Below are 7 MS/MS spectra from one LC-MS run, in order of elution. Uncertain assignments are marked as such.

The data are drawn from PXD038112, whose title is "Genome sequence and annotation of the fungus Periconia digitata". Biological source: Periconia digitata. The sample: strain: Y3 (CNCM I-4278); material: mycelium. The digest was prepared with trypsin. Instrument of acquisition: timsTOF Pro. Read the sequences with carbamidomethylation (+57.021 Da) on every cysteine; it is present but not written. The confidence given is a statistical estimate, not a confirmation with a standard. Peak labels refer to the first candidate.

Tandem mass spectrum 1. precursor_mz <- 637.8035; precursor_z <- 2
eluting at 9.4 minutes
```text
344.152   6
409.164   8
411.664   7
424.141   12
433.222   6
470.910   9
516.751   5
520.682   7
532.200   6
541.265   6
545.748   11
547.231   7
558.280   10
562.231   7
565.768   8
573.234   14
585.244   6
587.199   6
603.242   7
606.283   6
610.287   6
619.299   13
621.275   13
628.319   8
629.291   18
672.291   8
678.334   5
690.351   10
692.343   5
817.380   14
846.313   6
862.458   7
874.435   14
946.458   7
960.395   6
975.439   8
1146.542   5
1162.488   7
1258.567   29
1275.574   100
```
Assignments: 541.27 -> y5, 874.44 -> y8 +GYI, 1146.54 -> y11 +GTN, 621.28 -> b6, 603.24 -> b6-H2O, 629.29 -> precursor-NH3²⁺
Interpretation: QGTNGYIDAAHK [60%]

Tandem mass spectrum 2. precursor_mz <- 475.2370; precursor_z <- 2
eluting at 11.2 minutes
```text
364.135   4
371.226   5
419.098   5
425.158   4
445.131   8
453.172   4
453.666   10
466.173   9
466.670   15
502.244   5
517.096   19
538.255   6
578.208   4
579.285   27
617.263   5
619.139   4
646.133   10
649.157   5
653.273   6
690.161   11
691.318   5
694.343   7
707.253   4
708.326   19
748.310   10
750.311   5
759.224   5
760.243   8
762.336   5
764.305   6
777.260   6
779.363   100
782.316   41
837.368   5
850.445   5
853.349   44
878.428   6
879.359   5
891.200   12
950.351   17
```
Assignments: 579.29 -> y4, 708.33 -> y5 +E, 779.36 -> y6 +A, 878.43 -> y7 +V, 691.32 -> y5-NH3, 762.34 -> y6-NH3
Interpretation: AVAEQEFR [85%]

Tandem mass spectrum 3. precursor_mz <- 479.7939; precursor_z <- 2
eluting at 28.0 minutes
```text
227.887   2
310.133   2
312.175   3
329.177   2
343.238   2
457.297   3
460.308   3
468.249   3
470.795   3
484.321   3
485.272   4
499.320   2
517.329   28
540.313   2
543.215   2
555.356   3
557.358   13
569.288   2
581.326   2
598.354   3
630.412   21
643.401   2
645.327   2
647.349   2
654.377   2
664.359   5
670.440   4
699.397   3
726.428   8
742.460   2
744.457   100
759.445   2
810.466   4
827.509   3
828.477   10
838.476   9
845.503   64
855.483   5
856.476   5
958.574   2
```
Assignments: 460.31 -> y4, 517.33 -> y5 +G, 630.41 -> y6 +L, 744.46 -> y7 +N, 845.50 -> y8 +T, 329.18 -> b3 +LTN, 699.40 -> b7, 499.32 -> y5-H2O, 828.48 -> y8-NH3, 569.29 -> b6-NH3, 470.80 -> precursor-H2O²⁺
Interpretation: LTNLGSLIK [98%]

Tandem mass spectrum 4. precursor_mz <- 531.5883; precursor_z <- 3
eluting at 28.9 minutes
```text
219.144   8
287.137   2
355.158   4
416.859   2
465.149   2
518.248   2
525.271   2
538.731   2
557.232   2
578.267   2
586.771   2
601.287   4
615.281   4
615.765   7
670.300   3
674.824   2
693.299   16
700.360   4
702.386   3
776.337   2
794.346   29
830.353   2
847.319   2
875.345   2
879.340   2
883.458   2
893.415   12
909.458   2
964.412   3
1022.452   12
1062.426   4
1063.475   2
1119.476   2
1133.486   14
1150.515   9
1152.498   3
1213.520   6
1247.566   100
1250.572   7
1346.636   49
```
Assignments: -
Interpretation: no peptide assigned

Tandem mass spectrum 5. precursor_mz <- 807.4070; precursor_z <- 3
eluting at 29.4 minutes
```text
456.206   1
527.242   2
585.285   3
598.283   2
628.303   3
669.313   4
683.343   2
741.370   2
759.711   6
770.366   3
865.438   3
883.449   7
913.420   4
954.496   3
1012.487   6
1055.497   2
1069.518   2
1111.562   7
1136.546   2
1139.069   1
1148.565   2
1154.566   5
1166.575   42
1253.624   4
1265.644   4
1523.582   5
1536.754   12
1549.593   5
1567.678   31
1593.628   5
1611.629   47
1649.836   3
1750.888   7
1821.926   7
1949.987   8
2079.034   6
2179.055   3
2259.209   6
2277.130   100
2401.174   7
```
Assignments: -
Interpretation: none found

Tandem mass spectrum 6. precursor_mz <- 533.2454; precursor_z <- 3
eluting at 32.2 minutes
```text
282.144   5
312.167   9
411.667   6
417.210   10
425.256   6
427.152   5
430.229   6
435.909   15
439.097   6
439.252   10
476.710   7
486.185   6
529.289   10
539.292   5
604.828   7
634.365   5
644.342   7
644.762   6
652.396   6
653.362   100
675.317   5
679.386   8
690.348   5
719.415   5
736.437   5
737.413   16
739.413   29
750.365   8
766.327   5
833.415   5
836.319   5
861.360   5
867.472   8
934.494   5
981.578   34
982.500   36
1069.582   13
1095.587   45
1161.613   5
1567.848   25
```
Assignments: -
Interpretation: unknown

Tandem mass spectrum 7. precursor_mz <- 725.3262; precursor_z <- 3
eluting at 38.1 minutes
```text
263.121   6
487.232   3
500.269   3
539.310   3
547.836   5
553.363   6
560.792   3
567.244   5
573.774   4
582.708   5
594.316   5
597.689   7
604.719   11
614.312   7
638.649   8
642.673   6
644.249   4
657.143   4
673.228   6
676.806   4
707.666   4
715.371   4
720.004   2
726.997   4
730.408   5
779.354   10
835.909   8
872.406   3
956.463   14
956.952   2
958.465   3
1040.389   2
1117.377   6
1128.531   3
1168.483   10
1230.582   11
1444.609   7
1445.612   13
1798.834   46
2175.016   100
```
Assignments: -
Interpretation: not identified